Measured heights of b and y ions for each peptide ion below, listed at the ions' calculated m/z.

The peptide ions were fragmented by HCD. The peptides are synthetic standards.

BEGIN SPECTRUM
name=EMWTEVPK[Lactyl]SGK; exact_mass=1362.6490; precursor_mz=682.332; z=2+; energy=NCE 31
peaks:
> 147.113	48 = y1
> 204.134	54 = y2
> 261.090	159 = b2
> 291.166	163 = y3
> 294.671	8 = y5^2
> 344.205	20 = y6^2
> 447.170	55 = b3
> 459.251	9 = y8^2
> 491.282	29 = y4
> 548.217	49 = b4
> 552.290	35 = y9^2
> 588.335	999 = y5
> 677.260	12 = b5
> 687.404	251 = y6
> 816.446	182 = y7
> 917.494	375 = y8
> 1103.573	99 = y9
END SPECTRUM

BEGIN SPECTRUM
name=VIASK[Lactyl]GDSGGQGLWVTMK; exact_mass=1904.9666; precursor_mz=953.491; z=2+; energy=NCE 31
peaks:
> 147.113	312 = y1
> 213.160	999 = b2
> 278.153	245 = y2
> 284.197	342 = b3
> 371.229	26 = b4
> 379.201	823 = y3
> 444.227	39 = b9^2
> 472.738	11 = b10^2
> 478.269	365 = y4
> 571.345	61 = b5
> 582.298	10 = y11^2
> 628.366	25 = b6
> 664.349	511 = y5
> 668.322	50 = y13^2
> 714.859	8 = b14^2
> 743.393	14 = b7
> 764.394	26 = b15^2
> 768.380	3 = y14^2
> 777.433	42 = y6
> 811.896	27 = y15^2
> 834.454	272 = y7
> 887.447	10 = b9
> 944.468	21 = b10
> 1019.534	97 = y9
> 1072.527	44 = b11
> 1076.556	198 = y10
> 1129.548	24 = b12
> 1163.588	278 = y11
> 1242.632	14 = b13
> 1278.615	161 = y12
> 1335.636	704 = y13
> 1527.780	27 = b15
> 1535.752	104 = y14
> 1622.784	171 = y15
> 1693.821	167 = y16
END SPECTRUM

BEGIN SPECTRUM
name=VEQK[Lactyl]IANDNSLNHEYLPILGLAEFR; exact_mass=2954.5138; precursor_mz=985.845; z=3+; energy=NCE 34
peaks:
> 175.119	148 = y1
> 229.118	200 = b2
> 322.187	179 = y2
> 357.177	234 = b3
> 451.230	31 = y3
> 522.267	86 = y4
> 557.293	268 = b4
> 635.351	54 = y5
> 670.377	48 = b5
> 692.373	263 = y6
> 779.425	39 = y13^2
> 805.457	188 = y7
> 836.446	42 = y14^2
> 918.541	74 = y8
> 993.526	60 = y17^2
> 1015.594	999 = y9
> 1051.039	33 = y18^2
> 1108.061	51 = y19^2
> 1128.678	244 = y10
> 1143.579	205 = y20^2
> 1200.121	159 = y21^2
> 1291.741	240 = y11
> 1300.179	40 = y22^2
> 1420.783	205 = y12
> 1557.842	125 = y13
> 1671.885	69 = y14
> 1784.969	26 = y15
END SPECTRUM

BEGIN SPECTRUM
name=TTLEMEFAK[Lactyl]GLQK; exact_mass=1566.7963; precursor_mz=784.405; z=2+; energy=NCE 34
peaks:
> 147.113	515 = y1
> 203.103	492 = b2
> 275.171	320 = y2
> 316.187	79 = b3
> 388.255	176 = y3
> 432.253	49 = y7^2
> 445.229	139 = b4
> 445.277	999 = y4
> 645.393	629 = y5
> 716.430	532 = y6
> 863.499	665 = y7
> 992.541	537 = y8
> 1123.582	597 = y9
> 1252.624	440 = y10
> 1293.640	43 = b11
> 1365.708	195 = y11
END SPECTRUM

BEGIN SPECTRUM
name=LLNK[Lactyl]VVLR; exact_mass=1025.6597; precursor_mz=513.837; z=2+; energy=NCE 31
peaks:
> 175.119	253 = y1
> 227.175	300 = b2
> 288.203	129 = y2
> 341.218	44 = b3
> 343.732	13 = y5^2
> 370.239	14 = b6^2
> 387.271	242 = y3
> 400.753	69 = y6^2
> 457.295	38 = y7^2
> 486.340	402 = y4
> 640.403	15 = b5
> 686.456	227 = y5
> 739.471	12 = b6
> 800.499	999 = y6
> 852.555	5 = b7
> 913.583	128 = y7
END SPECTRUM

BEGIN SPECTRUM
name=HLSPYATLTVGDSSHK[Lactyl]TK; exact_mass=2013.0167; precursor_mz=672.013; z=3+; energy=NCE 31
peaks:
> 147.113	129 = y1
> 248.160	133 = y2
> 251.150	708 = b2
> 293.171	26 = y4^2
> 299.653	33 = b5^2
> 335.171	83 = b6^2
> 336.687	28 = y5^2
> 338.182	242 = b3
> 380.203	107 = y6^2
> 385.695	210 = b7^2
> 435.235	32 = b4
> 437.717	66 = y7^2
> 442.237	48 = b8^2
> 448.277	168 = y3
> 466.228	138 = y8^2
> 492.761	129 = b9^2
> 515.762	210 = y9^2
> 566.286	152 = y10^2
> 585.336	164 = y4
> 598.298	207 = b5
> 622.828	23 = y11^2
> 669.336	440 = b6
> 671.836	125 = b13^2
> 673.352	70 = y12^2
> 708.870	7 = y13^2
> 715.352	11 = b14^2
> 759.400	294 = y6
> 770.383	474 = b7
> 790.402	28 = y14^2
> 838.928	62 = y15^2
> 874.427	241 = y7
> 882.444	104 = y16^2
> 883.467	185 = b8
> 883.939	23 = b16^2
> 931.448	999 = y8
> 934.463	40 = b17^2
> 984.515	116 = b9
> 1030.516	417 = y9
> 1083.583	5 = b10
> 1131.564	476 = y10
> 1140.605	6 = b11
> 1244.648	93 = y11
> 1255.632	3 = b12
> 1345.696	70 = y12
> 1416.733	32 = y13
> 1429.696	8 = b14
END SPECTRUM

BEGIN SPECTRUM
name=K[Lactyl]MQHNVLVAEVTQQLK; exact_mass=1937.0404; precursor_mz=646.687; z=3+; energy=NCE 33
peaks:
> 147.113	999 = y1
> 260.197	227 = y2
> 356.166	340 = b5^2
> 405.700	246 = b6^2
> 617.362	270 = y5
> 711.324	202 = b5
> 716.430	129 = y6
> 810.393	451 = b6
> 845.473	152 = y7
> 923.477	302 = b7
END SPECTRUM

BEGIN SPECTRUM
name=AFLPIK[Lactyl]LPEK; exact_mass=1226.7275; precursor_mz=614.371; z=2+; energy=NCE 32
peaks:
> 147.113	137 = y1
> 219.113	999 = b2
> 276.155	25 = y2
> 332.197	70 = b3
> 373.208	343 = y3
> 448.776	784 = y7^2
> 486.292	80 = y4
> 505.318	130 = y8^2
> 686.408	122 = y5
> 742.450	50 = b6
> 799.492	182 = y6
> 896.545	938 = y7
> 952.587	16 = b8
> 1009.629	149 = y8
END SPECTRUM